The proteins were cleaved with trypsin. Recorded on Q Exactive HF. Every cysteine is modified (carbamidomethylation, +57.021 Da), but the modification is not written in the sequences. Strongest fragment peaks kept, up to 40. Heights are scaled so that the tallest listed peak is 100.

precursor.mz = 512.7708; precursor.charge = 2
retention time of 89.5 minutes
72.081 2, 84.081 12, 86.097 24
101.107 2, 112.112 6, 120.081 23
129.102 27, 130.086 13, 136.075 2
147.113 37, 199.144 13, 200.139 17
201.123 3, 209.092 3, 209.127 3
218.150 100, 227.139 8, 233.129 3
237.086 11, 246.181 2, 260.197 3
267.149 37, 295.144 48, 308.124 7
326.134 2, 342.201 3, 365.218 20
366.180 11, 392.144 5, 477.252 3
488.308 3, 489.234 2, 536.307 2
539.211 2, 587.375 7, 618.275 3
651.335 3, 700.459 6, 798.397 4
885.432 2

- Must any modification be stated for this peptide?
  Yes, report an acetaldehyde adduct on the N-terminus.

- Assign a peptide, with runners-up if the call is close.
  - (+26.02)-ISFDEFIK - 90%

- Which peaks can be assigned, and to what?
  84.08 is immonium K-NH3 | 86.10 is immonium L/I | 101.11 is immonium K | 112.11 is a1 | 120.08 is immonium F | 129.10 is y1-H2O | 130.09 is y1-NH3 | 147.11 is y1 | 199.14 is a2 | 209.13 is b2-H2O | 227.14 is b2 | 260.20 is y2 | 392.14 is int FDE | 489.23 is b4 | 536.31 is y4 | 539.21 is int FDEF | 618.28 is b5 | 651.34 is y5 | 798.40 is y6 | 885.43 is y7

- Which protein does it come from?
  Plastin-2 (LCP1, P13796), residues 69 to 76.

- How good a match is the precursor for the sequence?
  Compared with the calculated m/z (512.7711), the error amounts to -0.6 ppm.

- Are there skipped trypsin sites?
  None.

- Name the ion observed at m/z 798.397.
  For m/z 798.397, the assignment is y6: the last 6 residues (FDEFIK), charge 1+.